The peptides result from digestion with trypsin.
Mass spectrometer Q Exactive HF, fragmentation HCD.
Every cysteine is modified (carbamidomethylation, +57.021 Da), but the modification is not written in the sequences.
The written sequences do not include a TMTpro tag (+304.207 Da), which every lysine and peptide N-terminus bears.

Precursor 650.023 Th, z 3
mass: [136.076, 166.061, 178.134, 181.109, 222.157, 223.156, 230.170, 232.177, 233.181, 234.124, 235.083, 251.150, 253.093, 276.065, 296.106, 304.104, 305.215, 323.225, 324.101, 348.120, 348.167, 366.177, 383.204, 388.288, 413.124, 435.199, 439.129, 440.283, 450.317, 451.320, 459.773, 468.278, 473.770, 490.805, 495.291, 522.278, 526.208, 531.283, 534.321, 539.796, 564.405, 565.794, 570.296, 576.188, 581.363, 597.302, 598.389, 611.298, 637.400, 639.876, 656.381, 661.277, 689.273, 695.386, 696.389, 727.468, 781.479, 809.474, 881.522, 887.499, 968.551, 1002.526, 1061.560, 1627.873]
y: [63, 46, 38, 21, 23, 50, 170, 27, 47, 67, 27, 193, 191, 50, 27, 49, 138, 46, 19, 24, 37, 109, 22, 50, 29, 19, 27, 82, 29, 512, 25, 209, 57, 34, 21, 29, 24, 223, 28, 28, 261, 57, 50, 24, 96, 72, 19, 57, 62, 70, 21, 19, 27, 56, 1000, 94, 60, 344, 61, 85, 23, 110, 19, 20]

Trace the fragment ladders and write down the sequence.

The precursor sits at m/z 650.023 with charge 3+, so the neutral mass is 1947.047 Da.

Beginning at water plus a proton (19.018), read the y ions from the C-terminus:
y1 451.320: +432.302 = K(+304.21)
y2 564.405: +113.085 = L/I
y3 727.468: +163.063 = Y
y4 887.499: +160.031 = C(+57.02)
y5 1002.526: +115.027 = D
Remaining mass between the last y ion and MH+: 945.53 = a gap (residues unknown)

b ladder (N-terminus first), start = proton (1.007):
b1 468.278: +467.271 = Y with the terminal +304.21
b2 581.363: +113.085 = L/I
b3 696.389: +115.026 = D
b4 809.474: +113.085 = L/I
b6 1061.560: +252.086 = maybe D + H; order not shown

Joining the ladders at b 809.474 and y 1002.526: 137.06 = H

Match = YLDLHDCYLK, mass (calc.) = 1947.042 Da. The mass differences alone cannot distinguish L from I.

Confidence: 0.99
Peak assignments:
136.076 Imm-Y
223.156 int LH-CO
251.150 int LH
253.093 int HD
276.065 int DC
296.106 int CY-CO
305.215 cleaved tag
324.101 int CY
366.177 int DLH
413.124 int HDC
439.129 int DCY
440.283 a1
451.320 y1
468.278 b1
473.770 b5²⁺
522.278 b6-H2O²⁺
526.208 int LHDC
531.283 b6²⁺
564.405 y2
570.296 y6²⁺
576.188 int HDCY
581.363 b2
611.298 b7²⁺
696.389 b3
727.468 y3
781.479 a4
809.474 b4
887.499 y4
1002.526 y5
1061.560 b6